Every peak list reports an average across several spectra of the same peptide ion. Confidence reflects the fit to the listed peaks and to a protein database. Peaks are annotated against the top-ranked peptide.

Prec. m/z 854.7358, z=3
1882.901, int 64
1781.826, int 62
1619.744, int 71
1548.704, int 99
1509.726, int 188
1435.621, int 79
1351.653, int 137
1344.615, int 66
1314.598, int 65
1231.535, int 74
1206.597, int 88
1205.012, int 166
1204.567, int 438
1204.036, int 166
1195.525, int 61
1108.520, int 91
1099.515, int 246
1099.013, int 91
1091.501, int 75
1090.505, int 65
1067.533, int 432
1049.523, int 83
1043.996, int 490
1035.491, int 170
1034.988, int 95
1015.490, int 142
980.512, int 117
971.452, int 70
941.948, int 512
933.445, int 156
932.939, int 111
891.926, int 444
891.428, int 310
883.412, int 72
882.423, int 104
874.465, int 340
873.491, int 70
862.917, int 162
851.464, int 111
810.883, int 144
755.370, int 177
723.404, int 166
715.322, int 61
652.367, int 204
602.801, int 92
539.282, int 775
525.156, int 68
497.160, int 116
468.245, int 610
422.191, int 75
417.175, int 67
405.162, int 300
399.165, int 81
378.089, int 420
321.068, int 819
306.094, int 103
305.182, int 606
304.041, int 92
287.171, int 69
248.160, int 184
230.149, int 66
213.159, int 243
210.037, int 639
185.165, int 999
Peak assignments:
- 248.160: y2 +TK
- 305.182: y3 +G
- 468.245: y4 +Y
- 539.282: y5 +A
- 652.367: y6 +I
- 723.404: y7 +A
- 851.464: y8 +Q
- 980.512: y9 +E
- 1067.533: y10 +S
- 602.801: y11²⁺ +H
- 1351.653: y12 +F
- 1509.726: y14 +GT
- 755.370: y14²⁺
- 862.917: y16²⁺ +SQ
- 1781.826: y17 +G
- 891.428: y17²⁺
- 1882.901: y18 +T
- 941.948: y18²⁺
- 1015.490: y19²⁺ +F
- 1043.996: y20²⁺ +G
- 213.159: b2 +VI
- 230.149: y2-H2O
- 287.171: y3-H2O
- 1049.523: y10-H2O
- 810.883: y15-NH3²⁺
- 882.423: y17-H2O²⁺
- 932.939: y18-H2O²⁺
- 933.445: y18-NH3²⁺
- 1034.988: y20-H2O²⁺
- 1099.013: y21-H2O²⁺
- 1099.515: y21-NH3²⁺
- 185.165: a2
- 891.926: y17²⁺ 13C
- 1035.491: y20-H2O²⁺ 13C
What it could be:
* VIC(+31.99)QGFTGSQGTFHSEQAIAYGTK - very high, 99%
Modifications: dioxidation on C3; Explained intensity: 63%; Backbone bonds with an ion: 18 of 23; Source protein: Succinate--CoA ligase [ADP-forming] subunit alpha (sucD, P0AGE9); Protein positions: 11-34; Protein's organism: Escherichia coli; Order not fixed by the main ion series: V1-I2, C3-Q4, S9-Q10, G11-T12, T23-K24

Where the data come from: The material is from Escherichia coli. Which fragmentation method? HCD.